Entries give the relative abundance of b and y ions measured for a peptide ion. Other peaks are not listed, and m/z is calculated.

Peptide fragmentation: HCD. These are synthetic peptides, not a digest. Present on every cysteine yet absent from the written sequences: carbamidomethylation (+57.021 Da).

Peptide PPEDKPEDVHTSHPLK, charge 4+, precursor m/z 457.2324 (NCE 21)
- 147.113  19 [y1]
- 357.250  6 [y3]
- 382.180  12 [b10^3]
- 454.703  38 [b8^2]
- 459.761  38 [y8^2]
- 490.560  12 [b13^3]
- 560.606  38 [b15^3]
- 567.277  12 [b5]
- 572.767  12 [b10^2]
- 576.957  100 [y15^3]
- 630.323  12 [y11^2]

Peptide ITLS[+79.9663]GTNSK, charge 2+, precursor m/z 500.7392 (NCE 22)
- 147.113  4 [y1]
- 215.139  100 [b2]
- 234.145  5 [y2]
- 348.188  5 [y3]
- 393.673  48 [y7^2]
- 444.197  48 [y8^2]
- 449.235  4 [y4]
- 495.221  1 [b4]
- 506.257  21 [y5]
- 673.255  52 [y6]
- 767.333  2 [b7]
- 786.339  85 [y7]
- 854.366  2 [b8]
- 887.387  75 [y8]

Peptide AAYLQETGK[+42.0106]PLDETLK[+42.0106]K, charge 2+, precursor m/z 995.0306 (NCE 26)
- 147.113  4 [y1]
- 306.145  34 [b3]
- 317.218  11 [y2]
- 419.229  13 [b4]
- 430.302  5 [y3]
- 531.350  9 [y4]
- 547.287  8 [b5]
- 660.393  7 [y5]
- 676.330  10 [b6]
- 775.420  8 [y6]
- 785.920  4 [y13^2]
- 834.399  3 [b8]
- 842.462  4 [y14^2]
- 888.504  2 [y7]
- 923.993  1 [y15^2]
- 985.556  100 [y8]
- 1004.505  15 [b9]
- 1155.662  10 [y9]
- 1212.683  29 [y10]
- 1313.731  27 [y11]
- 1442.774  18 [y12]
- 1570.832  8 [y13]
- 1683.916  1 [y14]

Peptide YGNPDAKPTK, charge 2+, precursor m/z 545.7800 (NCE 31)
- 147.113  13 [y1]
- 221.092  44 [b2]
- 248.160  4 [y2]
- 335.135  49 [b3]
- 345.213  43 [y3]
- 378.716  42 [y7^2]
- 435.738  25 [y8^2]
- 464.248  13 [y9^2]
- 473.308  4 [y4]
- 544.345  17 [y5]
- 618.252  4 [b6]
- 659.372  8 [y6]
- 756.425  100 [y7]
- 870.468  10 [y8]
- 927.489  22 [y9]

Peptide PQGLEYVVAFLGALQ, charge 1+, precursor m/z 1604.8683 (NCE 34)
- 147.076  5 [y1]
- 226.119  64 [b2]
- 260.160  5 [y2]
- 283.140  71 [b3]
- 388.219  2 [y4]
- 396.224  79 [b4]
- 501.303  3 [y5]
- 525.267  100 [b5]
- 648.372  2 [y6]
- 688.330  95 [b6]
- 787.398  70 [b7]
- 886.467  25 [b8]
- 957.504  23 [b9]
- 1104.572  8 [b10]

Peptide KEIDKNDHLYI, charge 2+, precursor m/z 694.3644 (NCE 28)
- 258.145  4 [b2]
- 295.165  27 [y2]
- 371.229  5 [b3]
- 486.256  10 [b4]
- 490.743  15 [b8^2]
- 545.308  5 [y4]
- 547.285  100 [b9^2]
- 628.817  92 [b10^2]
- 843.421  8 [b7]
- 902.473  11 [y7]
- 980.480  18 [b8]
- 1017.500  13 [y8]
- 1093.564  23 [b9]
- 1130.584  19 [y9]
- 1259.627  14 [y10]

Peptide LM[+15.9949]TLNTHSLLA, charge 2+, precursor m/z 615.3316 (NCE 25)
- 203.139  44 [y2]
- 261.127  50 [b2]
- 362.174  15 [b3]
- 414.208  4 [b7^2]
- 457.724  19 [b8^2]
- 514.266  85 [b9^2]
- 540.314  7 [y5]
- 558.790  10 [y10^2]
- 570.808  63 [b10^2]
- 641.362  6 [y6]
- 755.405  19 [y7]
- 868.489  18 [y8]
- 914.440  10 [b8]
- 969.536  100 [y9]
- 1027.524  69 [b9]
- 1116.572  7 [y10]

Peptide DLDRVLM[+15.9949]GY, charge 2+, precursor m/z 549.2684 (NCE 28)
- 182.081  40 [y1]
- 229.118  12 [b2]
- 239.103  79 [y2]
- 300.161  1 [b5^2]
- 344.145  2 [b3]
- 356.703  5 [b6^2]
- 386.138  37 [y3]
- 430.221  14 [b7^2]
- 458.731  7 [b8^2]
- 499.222  7 [y4]
- 500.246  15 [b4]
- 598.291  1 [y5]
- 599.315  26 [b5]
- 712.399  75 [b6]
- 754.392  7 [y6]
- 859.434  100 [b7]
- 869.419  41 [y7]
- 916.456  41 [b8]

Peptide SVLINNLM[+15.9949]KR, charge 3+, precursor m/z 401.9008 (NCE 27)
- 175.119  12 [y1]
- 187.108  31 [b2]
- 300.192  2 [b3]
- 303.214  3 [y2]
- 339.192  3 [y5^2]
- 396.213  37 [y6^2]
- 450.249  7 [y3]
- 452.755  51 [y7^2]
- 509.297  100 [y8^2]
- 558.832  3 [y9^2]
- 563.333  6 [y4]
- 677.376  11 [y5]
- 791.419  49 [y6]
- 904.503  4 [y7]

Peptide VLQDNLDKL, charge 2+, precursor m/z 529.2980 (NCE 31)
- 132.102  6 [y1]
- 213.160  42 [b2]
- 260.197  34 [y2]
- 341.218  7 [b3]
- 375.224  23 [y3]
- 423.222  9 [y7^2]
- 456.245  3 [b4]
- 479.764  9 [y8^2]
- 488.308  8 [y4]
- 602.351  22 [y5]
- 717.378  50 [y6]
- 845.436  100 [y7]
- 958.520  42 [y8]

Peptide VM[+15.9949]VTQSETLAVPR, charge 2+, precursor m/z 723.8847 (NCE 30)
- 175.119  10 [y1]
- 247.111  93 [b2]
- 272.172  53 [y2]
- 346.180  26 [b3]
- 371.240  15 [y3]
- 442.277  15 [y4]
- 447.227  10 [b4]
- 555.361  9 [y5]
- 656.409  20 [y6]
- 785.452  20 [y7]
- 872.484  71 [y8]
- 1000.542  52 [y9]
- 1101.590  100 [y10]
- 1200.658  87 [y11]

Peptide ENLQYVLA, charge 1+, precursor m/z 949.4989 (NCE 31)
- 244.093  100 [b2]
- 357.177  66 [b3]
- 485.235  70 [b4]
- 648.299  54 [b5]
- 747.367  23 [b6]

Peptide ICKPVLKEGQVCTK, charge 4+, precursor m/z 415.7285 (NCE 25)
- 147.113  3 [y1]
- 248.160  4 [y2]
- 254.133  1 [y4^2]
- 274.122  5 [b2]
- 408.191  16 [y3]
- 420.232  4 [y11^3]
- 462.931  4 [y12^3]
- 475.242  6 [y8^2]
- 505.267  1 [b13^3]
- 507.260  10 [y4]
- 516.274  100 [y13^3]
- 531.784  10 [y9^2]
- 577.324  5 [b10^2]
- 581.318  4 [y10^2]
- 598.338  4 [b5]
- 626.858  2 [b11^2]
- 629.845  57 [y11^2]
- 635.318  1 [y5]
- 692.340  6 [y6]
- 711.422  1 [b6]
- 821.382  9 [y7]
- 949.477  3 [y8]
- 1062.561  2 [y9]

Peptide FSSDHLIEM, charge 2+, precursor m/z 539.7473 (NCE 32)
- 150.058  98 [y1]
- 235.108  18 [b2]
- 279.101  10 [y2]
- 287.616  3 [b5^2]
- 344.158  8 [b6^2]
- 392.185  1 [y3]
- 400.701  1 [b7^2]
- 465.222  2 [b8^2]
- 574.226  51 [b5]
- 687.310  100 [b6]
- 757.355  1 [y6]
- 800.394  40 [b7]
- 844.387  10 [y7]
- 929.436  24 [b8]
- 931.419  18 [y8]